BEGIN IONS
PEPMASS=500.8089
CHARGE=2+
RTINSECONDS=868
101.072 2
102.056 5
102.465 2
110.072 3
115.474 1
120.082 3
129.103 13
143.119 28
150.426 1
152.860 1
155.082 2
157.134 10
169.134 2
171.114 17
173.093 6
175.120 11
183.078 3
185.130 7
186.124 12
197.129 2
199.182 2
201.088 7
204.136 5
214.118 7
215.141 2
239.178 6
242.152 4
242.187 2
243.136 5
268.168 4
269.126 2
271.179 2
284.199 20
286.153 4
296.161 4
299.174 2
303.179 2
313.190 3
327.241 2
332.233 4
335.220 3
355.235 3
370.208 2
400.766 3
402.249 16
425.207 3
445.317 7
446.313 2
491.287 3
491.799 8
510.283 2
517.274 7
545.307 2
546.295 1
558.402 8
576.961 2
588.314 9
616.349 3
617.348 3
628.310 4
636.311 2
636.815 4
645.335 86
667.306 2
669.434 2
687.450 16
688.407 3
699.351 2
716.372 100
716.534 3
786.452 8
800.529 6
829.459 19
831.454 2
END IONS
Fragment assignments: [(102.056, "a1"), (129.103, "y1-18"), (173.093, "a2"), (183.078, "b2-18"), (186.124, "y2-18"), (201.088, "b2"), (204.136, "y2"), (296.161, "b3-18"), (332.233, "y3"), (335.220, "y6-18(2+)"), (400.766, "y7(2+)"), (425.207, "b4-18"), (445.317, "y4"), (491.799, "prec-18(2+)"), (558.402, "y5"), (669.434, "y6-18"), (687.450, "y6"), (800.529, "y7")]
First choice: EAIEILKGK (99%)
Modified residues: none; Explained intensity: 21%; Backbone bonds with an ion: 6 of 8; Organism: Acididesulfobacillus acetoxydans; Neutral mass: 999.603 Da; Order not shown by the fragments: E1-A2, G8-K9
Looks chimeric with: GLIAGADVQR (2+), giving b2 171.114, y1 175.120, b3 284.199, y2 303.179, b4 355.235, y3 402.249, y4 517.274, y5 588.314, y6 645.335, y7 716.372, y8 829.459

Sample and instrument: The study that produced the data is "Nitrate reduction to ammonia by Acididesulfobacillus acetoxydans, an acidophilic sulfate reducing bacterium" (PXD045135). The specimen is from Acididesulfobacillus acetoxydans. The sample: strain: DSM 29876; material: cells; medium: anoxic basal medium with glycerol and yeast extract; time: mid-exponential phase; treatment: nitrate as electron acceptor (20 mM nitrate). Proteins were cut into peptides with trypsin. Instrument used: Orbitrap Exploris 480. Fragmentation used: HCD.